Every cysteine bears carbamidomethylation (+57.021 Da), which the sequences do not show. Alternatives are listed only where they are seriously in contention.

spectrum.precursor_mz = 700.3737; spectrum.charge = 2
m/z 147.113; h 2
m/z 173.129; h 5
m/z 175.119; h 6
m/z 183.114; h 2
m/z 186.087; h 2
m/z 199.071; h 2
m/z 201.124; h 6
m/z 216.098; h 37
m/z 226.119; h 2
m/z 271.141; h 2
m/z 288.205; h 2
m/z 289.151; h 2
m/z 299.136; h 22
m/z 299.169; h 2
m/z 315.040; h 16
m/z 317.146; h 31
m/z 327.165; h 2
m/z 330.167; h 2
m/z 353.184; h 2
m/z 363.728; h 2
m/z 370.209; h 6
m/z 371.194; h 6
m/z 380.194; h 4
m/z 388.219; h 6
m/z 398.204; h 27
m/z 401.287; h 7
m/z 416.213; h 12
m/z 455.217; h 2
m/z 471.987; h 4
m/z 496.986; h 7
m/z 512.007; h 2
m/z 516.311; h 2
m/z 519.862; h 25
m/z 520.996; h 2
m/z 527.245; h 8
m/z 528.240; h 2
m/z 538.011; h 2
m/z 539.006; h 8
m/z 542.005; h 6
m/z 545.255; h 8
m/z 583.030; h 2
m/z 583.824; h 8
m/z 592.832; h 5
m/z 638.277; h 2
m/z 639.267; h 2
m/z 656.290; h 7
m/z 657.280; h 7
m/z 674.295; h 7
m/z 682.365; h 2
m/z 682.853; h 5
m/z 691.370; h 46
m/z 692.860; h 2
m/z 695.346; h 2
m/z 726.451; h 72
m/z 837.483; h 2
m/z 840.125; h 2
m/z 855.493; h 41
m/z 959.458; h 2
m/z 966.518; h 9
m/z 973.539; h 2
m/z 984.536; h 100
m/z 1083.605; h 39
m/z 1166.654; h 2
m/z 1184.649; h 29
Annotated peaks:
y8 984.54
y6 726.45
precursor-H2O²⁺ 691.37
y7 855.49
y9 1083.61
b2 216.10
b3 317.15
y10 1184.65
b4-H2O 398.20
b3-H2O 299.14
b4 416.21
y8-H2O 966.52
y10-H2O²⁺ 583.82
b5-H2O 527.25
b5 545.26
b6 674.30
b6-H2O 656.29
y3 401.29
y1 175.12
a4 388.22
TV internal 201.12
TV-CO internal 173.13
y10²⁺ 592.83
a3 289.15
y4 516.31
y7-H2O 837.48
y2 288.21
b2-NH3 199.07
TVE internal 330.17
y6²⁺ 363.73
TV-H2O internal 183.11
VEEP internal 455.22
Putative IDs:
- TNTVEEPLDLIR (confidence 0.99)
Monoisotopic mass: 1398.7355 Da; Explained intensity: 80%; Taxon: Homo sapiens; Measured neutral mass: 1398.733 Da; Residues whose order the peaks leave open: T1-N2, P7-L8

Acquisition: The sample analysed here came from Homo sapiens. Precursors were fragmented using HCD.